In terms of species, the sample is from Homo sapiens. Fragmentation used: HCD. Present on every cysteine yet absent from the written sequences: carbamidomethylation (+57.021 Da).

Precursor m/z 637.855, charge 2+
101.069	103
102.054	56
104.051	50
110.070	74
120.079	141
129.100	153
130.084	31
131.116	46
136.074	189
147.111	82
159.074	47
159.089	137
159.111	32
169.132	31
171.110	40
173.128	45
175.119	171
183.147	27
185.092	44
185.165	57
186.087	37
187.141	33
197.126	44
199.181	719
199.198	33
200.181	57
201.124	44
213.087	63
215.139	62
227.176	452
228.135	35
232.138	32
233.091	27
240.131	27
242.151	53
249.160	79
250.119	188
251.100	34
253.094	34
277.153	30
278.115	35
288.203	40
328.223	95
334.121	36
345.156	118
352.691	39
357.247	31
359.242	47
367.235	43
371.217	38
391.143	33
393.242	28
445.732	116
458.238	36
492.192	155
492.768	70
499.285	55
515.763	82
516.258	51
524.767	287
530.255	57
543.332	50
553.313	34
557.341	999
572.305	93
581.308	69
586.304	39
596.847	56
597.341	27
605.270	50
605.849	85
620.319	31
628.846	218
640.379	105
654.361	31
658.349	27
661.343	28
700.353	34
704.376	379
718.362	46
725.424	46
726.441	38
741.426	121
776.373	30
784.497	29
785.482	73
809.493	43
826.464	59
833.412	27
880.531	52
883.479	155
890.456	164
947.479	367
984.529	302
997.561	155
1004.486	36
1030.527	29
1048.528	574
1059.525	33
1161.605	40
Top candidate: LLTGWM[Oxidation]PTAIR - 0.99
Molecular formula: C58H95N15O15S
Theoretical neutral mass: 1273.6853 Da
Matched intensity: 66%
Backbone bonds with an ion: 9 of 10
Measured neutral mass: 1273.695 Da
Stretches of unproven order: P7-T8
Annotated peaks:
  104.051 imm. M
  159.089 imm. W
  175.119 y1
  199.181 a2
  215.139 LT internal
  227.176 b2
  288.203 y2
  328.223 b3
  334.121 WM[Oxidation] internal
  345.156 TGW internal
  352.691 y6^2+
  359.242 y3
  367.235 b4-18
  391.143 GWM[Oxidation] internal
  445.732 y7^2+
  458.238 LTGW internal
  492.192 TGWM[Oxidation] internal
  492.768 y9-64^2+
  515.763 y9-18^2+
  516.258 y9-17^2+
  524.767 y9^2+
  553.313 b5-18
  557.341 y5
  572.305 y10-18^2+
  581.308 y10^2+
  605.849 precursor-64^2+
  628.846 precursor-18^2+
  640.379 y6-64
  654.361 b6-64
  700.353 b6-18
  704.376 y6
  718.362 b6
  883.479 y8-64
  890.456 y7
  947.479 y8
  984.529 y9-64
  1048.528 y9
  1161.605 y10